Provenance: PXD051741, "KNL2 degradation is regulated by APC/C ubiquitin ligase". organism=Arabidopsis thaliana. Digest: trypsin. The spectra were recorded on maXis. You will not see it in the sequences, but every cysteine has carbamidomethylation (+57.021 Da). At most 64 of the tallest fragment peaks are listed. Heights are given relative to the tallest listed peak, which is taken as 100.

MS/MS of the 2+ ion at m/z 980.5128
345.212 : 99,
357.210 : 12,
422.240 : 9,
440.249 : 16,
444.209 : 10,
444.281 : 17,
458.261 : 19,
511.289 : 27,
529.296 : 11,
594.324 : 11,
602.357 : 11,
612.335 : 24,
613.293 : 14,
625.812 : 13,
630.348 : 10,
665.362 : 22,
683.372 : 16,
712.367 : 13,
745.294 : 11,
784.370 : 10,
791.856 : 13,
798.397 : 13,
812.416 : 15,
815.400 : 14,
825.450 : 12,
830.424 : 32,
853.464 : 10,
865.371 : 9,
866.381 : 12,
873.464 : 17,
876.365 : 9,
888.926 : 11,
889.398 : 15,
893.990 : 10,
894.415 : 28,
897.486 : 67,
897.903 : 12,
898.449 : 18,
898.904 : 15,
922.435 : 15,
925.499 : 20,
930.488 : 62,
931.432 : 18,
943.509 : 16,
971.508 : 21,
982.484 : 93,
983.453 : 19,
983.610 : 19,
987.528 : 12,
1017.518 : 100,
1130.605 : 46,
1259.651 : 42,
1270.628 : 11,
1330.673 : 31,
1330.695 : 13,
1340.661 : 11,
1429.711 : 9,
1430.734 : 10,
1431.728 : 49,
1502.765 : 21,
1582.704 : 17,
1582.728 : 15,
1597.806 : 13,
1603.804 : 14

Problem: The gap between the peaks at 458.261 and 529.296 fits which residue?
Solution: Observed 71.035, residue mass 71.037, matched to alanine (A).

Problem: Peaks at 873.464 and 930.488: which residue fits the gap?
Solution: A difference of 57.024 is observed; it matches glycine (G), residue mass 57.021.

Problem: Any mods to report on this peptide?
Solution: Negative.

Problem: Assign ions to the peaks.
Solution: 345.212: y3 | 357.210: b4 | 440.249: b5-18 | 444.281: y4 | 458.261: b5 | 511.289: b6-18 | 529.296: b6 | 602.357: y6 | 612.335: b7-18 | 630.348: b7 | 683.372: b8-18 | 812.416: b9-18 | 830.424: b9 | 873.464: y9 | 925.499: b10-18 | 930.488: y10 | 943.509: b10 | 971.508: precursor-18^2+ | 1017.518: y11 | 1130.605: y12 | 1259.651: y13 | 1330.695: y14 | 1340.661: b15-18 | 1429.711: b16 | 1431.728: y15 | 1502.765: y16 | 1597.806: b18-18 | 1603.804: y17

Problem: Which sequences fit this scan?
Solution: ATLATATAEISGEAAASVPTK - firm, 99%

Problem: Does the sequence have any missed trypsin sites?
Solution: No.